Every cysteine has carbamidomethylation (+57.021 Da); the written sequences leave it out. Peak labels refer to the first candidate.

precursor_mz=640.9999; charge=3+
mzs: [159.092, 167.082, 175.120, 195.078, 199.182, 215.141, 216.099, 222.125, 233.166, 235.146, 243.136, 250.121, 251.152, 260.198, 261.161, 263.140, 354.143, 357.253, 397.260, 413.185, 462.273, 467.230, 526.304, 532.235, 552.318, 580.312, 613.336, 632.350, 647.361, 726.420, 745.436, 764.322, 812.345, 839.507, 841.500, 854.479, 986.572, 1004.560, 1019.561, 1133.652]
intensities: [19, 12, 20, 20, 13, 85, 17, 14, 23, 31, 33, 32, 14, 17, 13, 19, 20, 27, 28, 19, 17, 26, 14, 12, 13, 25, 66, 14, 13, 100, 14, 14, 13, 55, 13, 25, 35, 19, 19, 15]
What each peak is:
260.198,y2 +IK
397.260,y3 +H
526.304,y4 +E
613.336,y5 +S
726.420,y6 +L
839.507,y7 +I
986.572,y8 +F
1133.652,y9 +F
243.136,b2 +LE
215.141,a2
216.099,int(QS)
233.166,int(FI-CO)
251.152,int(HI)
261.161,int(FI)
354.143,int(SEH)
467.230,int(LSEH)
Putative peptide: LEQSNTDFFILSEHIK (prob. 99%)
Modifications: none
Chemical formula: C87H133N21O28
Theoretical neutral mass: 1919.9629 Da
Error: +7.8 ppm
Explained intensity: 56%
Bonds covered: 9 of 15
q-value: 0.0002
Source protein: PX domain-containing protein (A0A8R2C8T5)
Protein positions: 328-343
Organism: Bombyx mori
Observed mass: 1919.978 Da
Order not shown by the fragments: L1-E2, Q3-D7, I15-K16

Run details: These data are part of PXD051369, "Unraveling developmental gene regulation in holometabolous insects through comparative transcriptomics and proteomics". Origin (species): Bombyx mori. Sample details: material: whole animal; time: egg, freshly laid (white); stage: egg. Protein cleavage by trypsin. The instrument was Orbitrap Exploris 480, and the fragmentation method was HCD.